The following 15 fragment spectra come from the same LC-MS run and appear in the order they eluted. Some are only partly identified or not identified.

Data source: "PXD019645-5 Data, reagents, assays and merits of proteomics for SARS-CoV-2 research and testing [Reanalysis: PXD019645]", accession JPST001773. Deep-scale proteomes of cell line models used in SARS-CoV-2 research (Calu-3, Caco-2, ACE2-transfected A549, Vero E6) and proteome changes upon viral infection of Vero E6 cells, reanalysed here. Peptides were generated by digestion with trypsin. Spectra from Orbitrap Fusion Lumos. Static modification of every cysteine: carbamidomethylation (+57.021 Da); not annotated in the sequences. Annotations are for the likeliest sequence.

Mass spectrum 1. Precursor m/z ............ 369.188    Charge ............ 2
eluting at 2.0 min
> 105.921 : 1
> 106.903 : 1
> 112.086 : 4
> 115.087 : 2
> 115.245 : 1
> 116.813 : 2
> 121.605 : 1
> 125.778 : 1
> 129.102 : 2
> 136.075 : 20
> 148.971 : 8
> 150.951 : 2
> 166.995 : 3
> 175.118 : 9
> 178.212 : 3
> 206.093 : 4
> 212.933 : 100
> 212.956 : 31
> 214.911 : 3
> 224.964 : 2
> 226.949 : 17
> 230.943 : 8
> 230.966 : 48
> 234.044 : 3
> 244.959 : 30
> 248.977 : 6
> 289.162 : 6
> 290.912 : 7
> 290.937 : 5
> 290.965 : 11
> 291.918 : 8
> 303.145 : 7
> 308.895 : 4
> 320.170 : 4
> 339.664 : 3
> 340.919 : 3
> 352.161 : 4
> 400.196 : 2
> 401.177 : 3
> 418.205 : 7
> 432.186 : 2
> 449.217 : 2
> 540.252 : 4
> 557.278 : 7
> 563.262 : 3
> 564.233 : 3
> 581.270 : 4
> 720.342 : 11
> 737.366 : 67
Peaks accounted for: none
Possible sequences: no reliable match

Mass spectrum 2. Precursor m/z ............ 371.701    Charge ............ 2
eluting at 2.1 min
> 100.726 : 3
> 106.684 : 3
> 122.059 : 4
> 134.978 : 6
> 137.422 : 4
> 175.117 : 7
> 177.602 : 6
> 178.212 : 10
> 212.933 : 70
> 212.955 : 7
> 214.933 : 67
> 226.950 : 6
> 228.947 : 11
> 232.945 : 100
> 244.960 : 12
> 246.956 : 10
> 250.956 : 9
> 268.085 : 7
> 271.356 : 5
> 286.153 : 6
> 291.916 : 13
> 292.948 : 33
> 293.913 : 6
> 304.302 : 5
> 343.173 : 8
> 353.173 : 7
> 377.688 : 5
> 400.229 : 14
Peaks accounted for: none
Possible sequences: no reliable match

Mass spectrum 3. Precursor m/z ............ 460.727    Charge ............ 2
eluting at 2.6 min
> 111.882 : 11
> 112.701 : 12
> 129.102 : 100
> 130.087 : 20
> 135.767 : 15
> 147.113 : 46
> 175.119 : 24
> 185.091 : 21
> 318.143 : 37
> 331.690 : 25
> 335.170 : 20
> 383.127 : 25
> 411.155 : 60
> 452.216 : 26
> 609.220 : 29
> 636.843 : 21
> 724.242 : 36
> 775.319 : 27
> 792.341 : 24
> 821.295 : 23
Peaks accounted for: none
Possible sequences: unidentified

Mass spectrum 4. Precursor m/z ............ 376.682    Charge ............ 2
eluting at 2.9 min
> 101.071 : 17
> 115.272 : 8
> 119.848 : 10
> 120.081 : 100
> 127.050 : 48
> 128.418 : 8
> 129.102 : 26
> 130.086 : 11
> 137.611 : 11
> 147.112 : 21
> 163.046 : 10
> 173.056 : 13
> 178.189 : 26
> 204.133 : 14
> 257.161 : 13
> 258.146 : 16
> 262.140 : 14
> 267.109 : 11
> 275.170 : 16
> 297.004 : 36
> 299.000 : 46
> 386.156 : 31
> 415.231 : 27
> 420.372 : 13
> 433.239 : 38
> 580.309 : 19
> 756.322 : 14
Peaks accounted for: 101.071 [immonium Q]; 120.081 [immonium F]; 129.102 [y1-H2O]; 130.086 [y1-NH3]; 147.112 [y1]; 173.056 [b2]; 257.161 [y2-H2O]; 258.146 [y2-NH3]; 275.170 [y2]; 415.231 [y4-H2O]; 433.239 [y4]; 580.309 [y5]
Possible sequences:
1. GDFGTQK, 0.75
2. anything else, 0.25

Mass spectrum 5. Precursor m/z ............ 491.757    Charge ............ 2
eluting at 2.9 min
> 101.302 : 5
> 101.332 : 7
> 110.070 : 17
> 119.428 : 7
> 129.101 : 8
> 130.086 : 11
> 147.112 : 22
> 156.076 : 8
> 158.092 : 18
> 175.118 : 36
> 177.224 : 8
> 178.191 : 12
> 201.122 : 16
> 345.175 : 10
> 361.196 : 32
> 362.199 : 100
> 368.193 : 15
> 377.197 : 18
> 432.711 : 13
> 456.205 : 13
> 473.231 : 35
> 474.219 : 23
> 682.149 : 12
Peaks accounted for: none
Possible sequences: unidentified

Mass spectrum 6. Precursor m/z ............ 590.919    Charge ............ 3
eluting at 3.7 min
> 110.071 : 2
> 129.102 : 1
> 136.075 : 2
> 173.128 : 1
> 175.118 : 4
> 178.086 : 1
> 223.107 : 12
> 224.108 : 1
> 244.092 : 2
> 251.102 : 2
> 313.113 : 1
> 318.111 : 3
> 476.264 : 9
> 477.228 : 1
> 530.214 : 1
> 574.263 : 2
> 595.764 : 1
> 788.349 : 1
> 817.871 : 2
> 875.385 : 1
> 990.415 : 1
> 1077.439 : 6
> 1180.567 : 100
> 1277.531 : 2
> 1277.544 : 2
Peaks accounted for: 110.071 [immonium H]; 129.102 [y1-H2O]; 136.075 [immonium Y]; 223.107 [a2]; 224.108 [a2+i]; 251.102 [b2]; 477.228 [y4]; 530.214 [y10-H2O^2]; 595.764 [y11^2]; 788.349 [y7]; 875.385 [y8]; 990.415 [y9]; 1077.439 [y10]; 1277.544 [y12]
Possible sequences:
1. SYDQSLSDSSSHSQDK, 0.99
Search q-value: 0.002
Residues whose order the peaks leave open: S1-Y2, D3-Q4, S10-H12, S13-K16

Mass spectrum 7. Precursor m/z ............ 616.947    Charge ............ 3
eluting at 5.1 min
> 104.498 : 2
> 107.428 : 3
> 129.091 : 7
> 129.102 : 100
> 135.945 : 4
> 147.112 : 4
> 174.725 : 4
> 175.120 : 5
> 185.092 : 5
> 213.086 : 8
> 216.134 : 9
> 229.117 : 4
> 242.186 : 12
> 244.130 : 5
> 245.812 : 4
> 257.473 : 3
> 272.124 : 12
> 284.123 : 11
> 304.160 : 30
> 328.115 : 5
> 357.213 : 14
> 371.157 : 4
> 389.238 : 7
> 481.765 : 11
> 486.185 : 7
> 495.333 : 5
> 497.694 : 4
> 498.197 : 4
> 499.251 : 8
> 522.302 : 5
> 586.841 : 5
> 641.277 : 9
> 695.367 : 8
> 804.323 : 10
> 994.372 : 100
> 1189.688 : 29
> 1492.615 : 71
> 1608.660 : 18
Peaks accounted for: none
Possible sequences: not identified

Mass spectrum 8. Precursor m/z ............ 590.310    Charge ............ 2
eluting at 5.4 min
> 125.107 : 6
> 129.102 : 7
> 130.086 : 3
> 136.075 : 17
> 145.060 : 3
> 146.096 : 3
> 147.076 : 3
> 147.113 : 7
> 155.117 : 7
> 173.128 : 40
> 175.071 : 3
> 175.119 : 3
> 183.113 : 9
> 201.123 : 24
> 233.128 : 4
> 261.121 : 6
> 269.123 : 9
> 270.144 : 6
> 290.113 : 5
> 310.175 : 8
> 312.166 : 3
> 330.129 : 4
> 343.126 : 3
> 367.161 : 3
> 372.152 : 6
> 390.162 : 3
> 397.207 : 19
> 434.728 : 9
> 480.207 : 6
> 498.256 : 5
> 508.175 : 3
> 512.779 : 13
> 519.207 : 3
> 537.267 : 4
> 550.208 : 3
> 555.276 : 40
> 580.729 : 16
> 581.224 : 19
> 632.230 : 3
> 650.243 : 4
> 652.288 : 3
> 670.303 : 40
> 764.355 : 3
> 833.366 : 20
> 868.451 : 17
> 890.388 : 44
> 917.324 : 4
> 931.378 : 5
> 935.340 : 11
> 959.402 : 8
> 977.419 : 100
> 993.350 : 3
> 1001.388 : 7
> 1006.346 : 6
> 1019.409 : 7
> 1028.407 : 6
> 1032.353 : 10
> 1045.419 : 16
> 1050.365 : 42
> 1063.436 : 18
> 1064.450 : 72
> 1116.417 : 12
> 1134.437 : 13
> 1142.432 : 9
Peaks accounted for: none
Possible sequences: no confident match

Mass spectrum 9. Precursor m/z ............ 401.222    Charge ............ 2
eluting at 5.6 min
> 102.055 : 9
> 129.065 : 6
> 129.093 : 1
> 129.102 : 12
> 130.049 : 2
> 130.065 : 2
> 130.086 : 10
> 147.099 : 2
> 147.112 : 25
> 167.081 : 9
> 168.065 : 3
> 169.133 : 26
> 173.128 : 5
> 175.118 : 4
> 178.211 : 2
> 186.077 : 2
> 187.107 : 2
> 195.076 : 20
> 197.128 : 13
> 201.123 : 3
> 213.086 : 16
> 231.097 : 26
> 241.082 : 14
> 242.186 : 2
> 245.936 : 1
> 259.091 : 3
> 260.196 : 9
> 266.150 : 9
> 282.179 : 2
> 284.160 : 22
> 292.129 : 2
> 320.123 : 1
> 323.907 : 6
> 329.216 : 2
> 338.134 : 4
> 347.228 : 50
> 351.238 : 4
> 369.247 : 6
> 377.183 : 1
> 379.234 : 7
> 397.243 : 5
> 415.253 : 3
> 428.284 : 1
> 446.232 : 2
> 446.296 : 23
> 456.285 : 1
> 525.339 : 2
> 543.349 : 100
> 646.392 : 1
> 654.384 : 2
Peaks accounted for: 102.055 [a1]; 129.102 [y1-H2O]; 130.086 [y1-NH3]; 147.112 [y1]; 169.133 [internal PV-CO]; 173.128 [internal SL-CO]; 187.107 [internal VS]; 197.128 [internal PV]; 201.123 [internal SL]; 231.097 [a2]; 241.082 [b2-H2O]; 242.186 [y2-H2O]; 259.091 [b2]; 260.196 [y2]; 266.150 [internal PVS-H2O]; 284.160 [internal PVS]; 329.216 [y3-H2O]; 338.134 [b3-H2O]; 347.228 [y3]; 397.243 [internal PVSL]; 428.284 [y4-H2O]; 446.296 [y4]; 525.339 [y5-H2O]; 543.349 [y5]; 654.384 [y6-H2O]
Possible sequences:
1. EEPVSLK, 0.90
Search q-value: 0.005
Residues whose order the peaks leave open: none

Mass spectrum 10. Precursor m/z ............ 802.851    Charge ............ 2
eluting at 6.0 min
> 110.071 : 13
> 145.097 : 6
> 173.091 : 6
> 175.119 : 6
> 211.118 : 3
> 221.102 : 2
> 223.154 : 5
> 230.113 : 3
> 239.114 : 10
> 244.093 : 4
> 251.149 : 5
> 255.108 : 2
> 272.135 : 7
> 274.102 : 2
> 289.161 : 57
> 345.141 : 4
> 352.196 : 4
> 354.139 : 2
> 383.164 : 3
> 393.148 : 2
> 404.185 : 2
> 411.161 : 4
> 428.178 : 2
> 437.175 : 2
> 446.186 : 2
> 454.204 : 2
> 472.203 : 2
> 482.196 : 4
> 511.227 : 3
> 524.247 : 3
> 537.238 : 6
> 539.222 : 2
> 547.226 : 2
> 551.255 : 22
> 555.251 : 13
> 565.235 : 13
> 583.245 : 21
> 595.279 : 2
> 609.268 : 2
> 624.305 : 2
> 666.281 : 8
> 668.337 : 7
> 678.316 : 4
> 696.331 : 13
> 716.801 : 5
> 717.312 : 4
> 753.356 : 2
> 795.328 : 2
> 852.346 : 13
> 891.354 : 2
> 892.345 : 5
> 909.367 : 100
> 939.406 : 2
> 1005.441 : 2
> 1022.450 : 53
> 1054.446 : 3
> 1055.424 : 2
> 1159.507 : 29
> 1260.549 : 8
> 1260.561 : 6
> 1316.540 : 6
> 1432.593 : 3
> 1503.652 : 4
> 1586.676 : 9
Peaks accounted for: none
Possible sequences: unidentified

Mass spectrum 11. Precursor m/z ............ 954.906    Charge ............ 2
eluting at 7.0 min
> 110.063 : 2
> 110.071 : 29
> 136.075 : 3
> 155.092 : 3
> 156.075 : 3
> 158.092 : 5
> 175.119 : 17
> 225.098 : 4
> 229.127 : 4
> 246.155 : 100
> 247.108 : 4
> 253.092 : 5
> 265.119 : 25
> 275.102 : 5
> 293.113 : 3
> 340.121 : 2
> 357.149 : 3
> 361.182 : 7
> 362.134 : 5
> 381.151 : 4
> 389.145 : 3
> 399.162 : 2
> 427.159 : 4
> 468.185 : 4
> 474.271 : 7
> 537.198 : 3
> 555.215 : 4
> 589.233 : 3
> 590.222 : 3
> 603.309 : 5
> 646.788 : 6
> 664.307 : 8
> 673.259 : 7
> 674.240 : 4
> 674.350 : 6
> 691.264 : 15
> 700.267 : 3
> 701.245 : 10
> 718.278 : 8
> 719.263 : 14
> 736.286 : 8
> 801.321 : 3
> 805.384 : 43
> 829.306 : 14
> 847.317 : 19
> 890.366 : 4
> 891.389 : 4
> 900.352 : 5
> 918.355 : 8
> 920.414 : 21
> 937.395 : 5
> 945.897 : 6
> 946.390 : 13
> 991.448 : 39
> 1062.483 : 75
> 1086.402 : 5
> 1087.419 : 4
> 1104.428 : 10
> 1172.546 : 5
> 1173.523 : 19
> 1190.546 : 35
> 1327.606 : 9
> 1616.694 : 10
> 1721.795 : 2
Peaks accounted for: 110.071 [immonium H]; 136.075 [immonium Y]; 158.092 [y1-NH3]; 175.119 [y1]; 225.098 [internal DH-CO]; 229.127 [y2-NH3]; 246.155 [y2]; 253.092 [internal DH]; 265.119 [a2]; 275.102 [b2-H2O]; 293.113 [b2]; 361.182 [y3]; 362.134 [b3-H2O]; 381.151 [internal DHQ]; 389.145 [internal AADM]; 427.159 [internal SSDH]; 468.185 [internal SDHQ]; 474.271 [y4]; 603.309 [y5]; 664.307 [y12^2]; 674.350 [y6]; 691.264 [a6]; 701.245 [b6-H2O]; 718.278 [b13^2]; 719.263 [b6]; 805.384 [y7]; 829.306 [b7-H2O]; 847.317 [b7]; 890.366 [a8]; 900.352 [b8-H2O]; 918.355 [b8]; 920.414 [y8]; 945.897 [precursor-H2O^2]; 946.390 [precursor-NH3^2]; 991.448 [y9]; 1062.483 [y10]; 1086.402 [b10-H2O]; 1104.428 [b10]; 1172.546 [y11-H2O]; 1173.523 [y11-NH3]; 1190.546 [y11]; 1327.606 [y12]; 1616.694 [y15]
Possible sequences:
1. EYSSDHQAADMAEIDAR, 0.99
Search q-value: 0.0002
Residues whose order the peaks leave open: E1-Y2, S3-D5

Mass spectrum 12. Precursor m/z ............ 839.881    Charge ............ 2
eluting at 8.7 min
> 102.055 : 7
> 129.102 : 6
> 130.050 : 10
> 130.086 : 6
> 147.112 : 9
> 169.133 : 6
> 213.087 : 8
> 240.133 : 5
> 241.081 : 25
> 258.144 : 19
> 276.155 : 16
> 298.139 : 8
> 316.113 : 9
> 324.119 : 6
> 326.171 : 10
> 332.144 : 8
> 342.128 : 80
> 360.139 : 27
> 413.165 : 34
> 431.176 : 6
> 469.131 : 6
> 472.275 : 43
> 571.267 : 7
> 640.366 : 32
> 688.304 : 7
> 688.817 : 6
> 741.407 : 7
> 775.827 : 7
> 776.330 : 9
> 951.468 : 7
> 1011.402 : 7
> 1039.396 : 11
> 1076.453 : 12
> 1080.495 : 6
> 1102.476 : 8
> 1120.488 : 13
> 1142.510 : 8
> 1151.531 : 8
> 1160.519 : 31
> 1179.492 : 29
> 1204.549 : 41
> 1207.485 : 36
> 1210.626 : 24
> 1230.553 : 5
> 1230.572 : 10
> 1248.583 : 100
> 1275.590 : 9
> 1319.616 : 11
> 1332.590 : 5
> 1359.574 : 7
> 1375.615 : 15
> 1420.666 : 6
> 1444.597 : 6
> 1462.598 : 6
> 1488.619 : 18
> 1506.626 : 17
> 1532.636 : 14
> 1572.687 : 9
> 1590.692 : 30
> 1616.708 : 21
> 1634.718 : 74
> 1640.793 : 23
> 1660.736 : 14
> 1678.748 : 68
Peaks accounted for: none
Possible sequences: unknown

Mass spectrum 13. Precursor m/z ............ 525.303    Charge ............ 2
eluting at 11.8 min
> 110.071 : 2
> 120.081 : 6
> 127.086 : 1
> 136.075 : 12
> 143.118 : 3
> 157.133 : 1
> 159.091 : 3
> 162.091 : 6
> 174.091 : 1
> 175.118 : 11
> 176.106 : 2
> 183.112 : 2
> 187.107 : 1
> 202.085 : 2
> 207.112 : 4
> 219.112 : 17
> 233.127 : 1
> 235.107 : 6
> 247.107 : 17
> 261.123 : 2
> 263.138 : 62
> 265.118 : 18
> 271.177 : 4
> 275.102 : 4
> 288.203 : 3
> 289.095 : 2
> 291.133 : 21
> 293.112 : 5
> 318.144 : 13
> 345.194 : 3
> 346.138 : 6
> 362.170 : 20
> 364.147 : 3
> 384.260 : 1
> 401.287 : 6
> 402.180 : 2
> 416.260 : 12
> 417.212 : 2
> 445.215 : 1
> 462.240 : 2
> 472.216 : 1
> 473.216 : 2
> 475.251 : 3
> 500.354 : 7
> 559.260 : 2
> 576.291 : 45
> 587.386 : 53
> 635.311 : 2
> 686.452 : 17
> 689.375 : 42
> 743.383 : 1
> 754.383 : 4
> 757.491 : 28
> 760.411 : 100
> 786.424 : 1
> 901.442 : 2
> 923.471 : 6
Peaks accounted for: none
Possible sequences: no reliable match

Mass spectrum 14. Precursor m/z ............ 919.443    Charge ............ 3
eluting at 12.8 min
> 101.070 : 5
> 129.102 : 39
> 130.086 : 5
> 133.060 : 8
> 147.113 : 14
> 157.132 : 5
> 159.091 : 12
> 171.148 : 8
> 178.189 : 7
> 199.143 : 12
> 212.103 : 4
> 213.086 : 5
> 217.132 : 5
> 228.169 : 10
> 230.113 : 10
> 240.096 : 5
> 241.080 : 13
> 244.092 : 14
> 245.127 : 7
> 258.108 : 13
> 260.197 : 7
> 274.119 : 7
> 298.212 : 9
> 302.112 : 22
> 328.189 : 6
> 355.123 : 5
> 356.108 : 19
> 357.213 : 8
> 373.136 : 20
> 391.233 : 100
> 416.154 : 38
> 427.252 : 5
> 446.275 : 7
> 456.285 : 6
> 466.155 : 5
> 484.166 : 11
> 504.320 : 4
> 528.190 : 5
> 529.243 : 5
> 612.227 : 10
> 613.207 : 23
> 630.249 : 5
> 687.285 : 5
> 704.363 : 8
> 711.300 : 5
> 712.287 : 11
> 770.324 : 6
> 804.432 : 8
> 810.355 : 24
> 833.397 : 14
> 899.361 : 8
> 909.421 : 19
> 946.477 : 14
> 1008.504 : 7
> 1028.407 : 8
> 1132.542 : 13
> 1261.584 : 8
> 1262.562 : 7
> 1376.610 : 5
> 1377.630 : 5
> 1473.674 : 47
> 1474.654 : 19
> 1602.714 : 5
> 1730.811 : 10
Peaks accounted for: none
Possible sequences: no confident match

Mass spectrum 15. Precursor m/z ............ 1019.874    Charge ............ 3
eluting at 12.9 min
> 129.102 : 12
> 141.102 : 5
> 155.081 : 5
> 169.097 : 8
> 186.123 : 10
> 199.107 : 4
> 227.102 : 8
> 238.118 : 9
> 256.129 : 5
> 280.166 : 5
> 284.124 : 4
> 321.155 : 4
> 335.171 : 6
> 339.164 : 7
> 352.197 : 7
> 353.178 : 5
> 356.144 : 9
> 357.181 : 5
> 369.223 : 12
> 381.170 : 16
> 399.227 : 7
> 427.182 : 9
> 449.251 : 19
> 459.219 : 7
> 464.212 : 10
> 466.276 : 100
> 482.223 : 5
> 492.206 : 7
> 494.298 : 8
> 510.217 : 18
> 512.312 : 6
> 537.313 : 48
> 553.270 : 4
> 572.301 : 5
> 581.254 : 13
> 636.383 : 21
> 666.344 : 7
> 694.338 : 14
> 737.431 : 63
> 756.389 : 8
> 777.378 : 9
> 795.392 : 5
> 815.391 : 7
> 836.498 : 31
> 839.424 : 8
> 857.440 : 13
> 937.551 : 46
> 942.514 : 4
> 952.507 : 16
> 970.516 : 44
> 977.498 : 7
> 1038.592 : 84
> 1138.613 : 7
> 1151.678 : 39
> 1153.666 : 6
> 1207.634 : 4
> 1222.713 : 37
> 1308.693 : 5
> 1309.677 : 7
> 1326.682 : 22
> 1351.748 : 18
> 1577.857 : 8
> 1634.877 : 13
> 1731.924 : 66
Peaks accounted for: none
Possible sequences: unidentified